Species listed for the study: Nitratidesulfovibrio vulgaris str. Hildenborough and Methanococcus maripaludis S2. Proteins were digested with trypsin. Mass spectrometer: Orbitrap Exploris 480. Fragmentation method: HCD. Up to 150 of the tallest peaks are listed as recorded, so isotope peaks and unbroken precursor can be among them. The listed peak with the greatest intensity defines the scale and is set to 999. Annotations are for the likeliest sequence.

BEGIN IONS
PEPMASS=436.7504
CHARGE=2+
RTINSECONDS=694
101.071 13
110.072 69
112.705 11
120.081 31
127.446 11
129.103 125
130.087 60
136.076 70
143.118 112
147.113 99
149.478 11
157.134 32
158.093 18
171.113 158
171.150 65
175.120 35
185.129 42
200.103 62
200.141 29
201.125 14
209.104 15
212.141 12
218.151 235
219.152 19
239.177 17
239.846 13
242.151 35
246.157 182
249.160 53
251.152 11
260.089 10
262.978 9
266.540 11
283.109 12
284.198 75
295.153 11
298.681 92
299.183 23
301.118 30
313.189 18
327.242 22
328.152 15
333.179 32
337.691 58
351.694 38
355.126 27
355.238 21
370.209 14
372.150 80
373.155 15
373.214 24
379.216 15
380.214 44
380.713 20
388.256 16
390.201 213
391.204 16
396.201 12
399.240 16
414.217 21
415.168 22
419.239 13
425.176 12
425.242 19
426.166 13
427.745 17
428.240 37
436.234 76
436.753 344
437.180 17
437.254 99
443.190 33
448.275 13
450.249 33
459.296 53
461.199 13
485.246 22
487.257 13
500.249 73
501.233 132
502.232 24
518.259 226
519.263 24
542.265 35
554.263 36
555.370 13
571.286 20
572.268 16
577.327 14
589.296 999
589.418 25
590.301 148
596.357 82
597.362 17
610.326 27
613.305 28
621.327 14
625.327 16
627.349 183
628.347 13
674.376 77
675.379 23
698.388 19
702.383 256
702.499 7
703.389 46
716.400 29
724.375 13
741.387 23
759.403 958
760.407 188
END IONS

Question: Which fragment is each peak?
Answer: 147.113 (y1+) | 218.151 (y2+) | 333.179 (y3+) | 390.201 (y4+) | 518.259 (y5+) | 589.296 (y6+) | 295.153 (y6++) | 702.383 (y7+) | 351.694 (y7++) | 759.403 (y8+) | 171.113 (b2+) | 284.198 (b3+) | 355.238 (b4+) | 129.103 (y1-H2O+) | 130.087 (y1-NH3+) | 200.141 (y2-H2O+) | 201.125 (y2-NH3+) | 500.249 (y5-H2O+) | 501.233 (y5-NH3+) | 571.286 (y6-H2O+) | 572.268 (y6-NH3+) | 741.387 (y8-H2O+) | 143.118 (a2+) | 327.242 (a4+) | 427.745 (parent-H2O++) | 157.134 (internal-IA-CO) | 185.129 (internal-IA) | 200.103 (internal-AQ) | 242.151 (internal-GIA) | 301.118 (internal-QGD) | 313.189 (internal-IAQ) | 370.209 (internal-GIAQ) | 372.150 (internal-AQGD) | 101.071 (Imm-Q) | 373.155 (internal-AQGD 13C) | 391.204 (y4+ 13C) | 502.232 (y5-NH3+ 13C) | 519.263 (y5+ 13C) | 590.301 (y6+ 13C) | 703.389 (y7+ 13C) | 760.407 (y8+ 13C)

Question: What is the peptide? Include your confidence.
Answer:
1. LGIAQGDAK 0.99
Apparently also in the isolation window: RIELDAR, 2+, precursor 436.76. Ions: 175.120 (y1+) | 246.157 (y2+) | 399.240 (b3+) | 627.349 (b5+) | 698.388 (b6+) | 716.400 (y6+)